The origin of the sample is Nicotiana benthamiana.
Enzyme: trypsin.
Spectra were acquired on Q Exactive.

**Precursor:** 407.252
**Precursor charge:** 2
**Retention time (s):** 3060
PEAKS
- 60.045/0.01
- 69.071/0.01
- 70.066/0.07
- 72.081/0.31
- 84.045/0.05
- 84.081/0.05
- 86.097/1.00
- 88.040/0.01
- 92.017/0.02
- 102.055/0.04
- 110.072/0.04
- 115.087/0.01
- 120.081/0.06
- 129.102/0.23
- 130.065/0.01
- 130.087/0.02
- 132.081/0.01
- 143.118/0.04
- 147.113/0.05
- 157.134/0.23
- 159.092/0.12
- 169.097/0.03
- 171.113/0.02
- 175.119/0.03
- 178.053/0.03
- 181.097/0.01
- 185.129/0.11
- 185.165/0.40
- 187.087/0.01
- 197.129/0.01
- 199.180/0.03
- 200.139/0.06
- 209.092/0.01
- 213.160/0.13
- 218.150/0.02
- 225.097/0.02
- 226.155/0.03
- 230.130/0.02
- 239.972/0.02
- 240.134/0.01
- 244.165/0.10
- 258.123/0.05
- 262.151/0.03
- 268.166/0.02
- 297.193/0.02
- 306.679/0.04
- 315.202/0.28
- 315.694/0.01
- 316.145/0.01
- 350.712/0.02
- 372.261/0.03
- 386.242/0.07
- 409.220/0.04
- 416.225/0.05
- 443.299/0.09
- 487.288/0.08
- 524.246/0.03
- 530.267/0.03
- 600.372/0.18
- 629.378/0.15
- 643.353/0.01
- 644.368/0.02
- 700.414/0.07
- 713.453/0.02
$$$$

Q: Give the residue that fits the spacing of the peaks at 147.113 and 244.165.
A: Here the gap is 97.052, a match for proline (P) with its residue mass of 97.053.

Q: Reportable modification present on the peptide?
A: No modifications to list.

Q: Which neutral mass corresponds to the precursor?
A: 812.489 Da, i.e. (m/z − 1.00728) × 2.

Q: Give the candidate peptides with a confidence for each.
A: LAWAKPK
Probability correct: 99%

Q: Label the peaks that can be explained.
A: 70.066 = imm. P, 84.081 = imm. K-NH3, 86.097 = imm. L/I, 129.102 = y1-H2O, 130.087 = y1-NH3, 147.113 = y1, 157.134 = a2, 159.092 = imm. W, 185.129 = b2, 200.139 = internal AK, 226.155 = y2-H2O, 230.130 = internal AW-CO, 244.165 = y2, 258.123 = internal AW, 297.193 = internal AKP, 306.679 = y5-NH3²⁺, 350.712 = y6²⁺, 372.261 = y3, 443.299 = y4, 629.378 = y5, 700.414 = y6

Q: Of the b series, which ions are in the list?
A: b2.

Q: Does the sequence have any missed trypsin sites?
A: Zero missed sites.

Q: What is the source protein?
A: 28 kDa ribonucleoprotein, chloroplastic (LOC104221293, A0A1U7W8P9, Nicotiana sylvestris), residues 167 to 173; number of other genes with the same peptide: 1.